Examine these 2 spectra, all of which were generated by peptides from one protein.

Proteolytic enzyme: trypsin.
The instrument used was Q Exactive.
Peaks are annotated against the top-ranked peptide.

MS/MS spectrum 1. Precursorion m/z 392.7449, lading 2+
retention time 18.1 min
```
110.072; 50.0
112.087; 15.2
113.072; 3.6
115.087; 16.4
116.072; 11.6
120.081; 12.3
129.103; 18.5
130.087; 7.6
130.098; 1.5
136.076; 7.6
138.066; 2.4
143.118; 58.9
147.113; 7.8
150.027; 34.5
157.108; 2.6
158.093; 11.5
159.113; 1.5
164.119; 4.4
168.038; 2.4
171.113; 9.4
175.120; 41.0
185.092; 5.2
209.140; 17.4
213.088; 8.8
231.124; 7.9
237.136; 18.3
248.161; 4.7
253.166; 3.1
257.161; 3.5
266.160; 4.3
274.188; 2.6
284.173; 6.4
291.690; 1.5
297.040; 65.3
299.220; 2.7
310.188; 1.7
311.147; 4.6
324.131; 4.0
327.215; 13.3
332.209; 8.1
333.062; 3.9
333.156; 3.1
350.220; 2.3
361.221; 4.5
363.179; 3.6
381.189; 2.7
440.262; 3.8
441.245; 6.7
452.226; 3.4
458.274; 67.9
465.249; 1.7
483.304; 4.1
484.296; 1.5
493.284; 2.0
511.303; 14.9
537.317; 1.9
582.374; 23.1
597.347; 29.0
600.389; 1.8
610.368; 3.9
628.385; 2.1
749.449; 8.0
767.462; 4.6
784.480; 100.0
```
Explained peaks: 175.120 [y1 +R] | 274.188 [y2 +V] | 361.221 [y3 +S] | 458.274 [y4 +P] | 171.113 [b2 +GI] | 327.215 [b3 +R] | 511.303 [b5 +PS] | 610.368 [b6 +V] | 157.108 [y1-H2O] | 158.093 [y1-NH3] | 257.161 [y2-NH3] | 440.262 [y4-H2O] | 441.245 [y4-NH3] | 597.347 [y5-NH3] | 310.188 [b3-NH3] | 143.118 [a2] | 299.220 [a3] | 483.304 [a5] | 582.374 [a6] | 784.480 [precursor] | 112.087 [immonium R-NH3]
Best match: GIRPSVR (0.99)

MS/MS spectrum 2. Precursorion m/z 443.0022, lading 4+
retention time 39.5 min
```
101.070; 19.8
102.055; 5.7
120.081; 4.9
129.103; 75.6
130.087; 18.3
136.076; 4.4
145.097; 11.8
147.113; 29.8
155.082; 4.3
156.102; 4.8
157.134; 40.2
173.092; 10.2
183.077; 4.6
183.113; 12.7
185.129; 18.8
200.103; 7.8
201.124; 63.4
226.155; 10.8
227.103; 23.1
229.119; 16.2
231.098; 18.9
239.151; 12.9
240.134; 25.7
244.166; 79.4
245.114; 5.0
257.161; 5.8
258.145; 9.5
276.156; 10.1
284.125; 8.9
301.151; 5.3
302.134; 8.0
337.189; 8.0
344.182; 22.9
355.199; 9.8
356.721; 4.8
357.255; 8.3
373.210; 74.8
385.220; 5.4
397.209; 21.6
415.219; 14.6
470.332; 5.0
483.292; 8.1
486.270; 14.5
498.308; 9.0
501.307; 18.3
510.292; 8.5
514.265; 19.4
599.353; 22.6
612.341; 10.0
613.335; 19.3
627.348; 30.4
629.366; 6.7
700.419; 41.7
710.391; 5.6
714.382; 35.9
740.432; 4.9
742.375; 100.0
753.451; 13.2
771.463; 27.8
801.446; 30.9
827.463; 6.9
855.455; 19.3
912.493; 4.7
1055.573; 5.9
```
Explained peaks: 147.113 [y1 +K] | 276.156 [y2 +E] | 373.210 [y3 +P] | 501.307 [y4 +K] | 629.366 [y5 +Q] | 801.446 [y7 +TA] | 229.119 [b2 +ID] | 855.455 [b7] | 129.103 [y1-H2O] | 130.087 [y1-NH3] | 258.145 [y2-H2O] | 355.199 [y3-H2O] | 483.292 [y4-H2O] | 612.341 [y5-NH3] | 201.124 [a2] | 827.463 [a7] | 301.151 [internal TAQ] | 344.182 [internal EIT] | 385.220 [internal LRD] | 415.219 [internal EITA] | 498.308 [internal DLLR] | 514.265 [internal LRDE] | 101.070 [immonium Q] | 102.055 [immonium E]
Best match: IDLLRDEITAQKPEK (0.99)

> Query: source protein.
Large ribosomal subunit protein uL2 (rplB, A0AA87NP29, Treponema medium).

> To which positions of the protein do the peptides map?
IDLLRDEITAQKPEK (17-31), GIRPSVR (215-221).

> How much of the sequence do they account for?
22 of 273 residues (8%).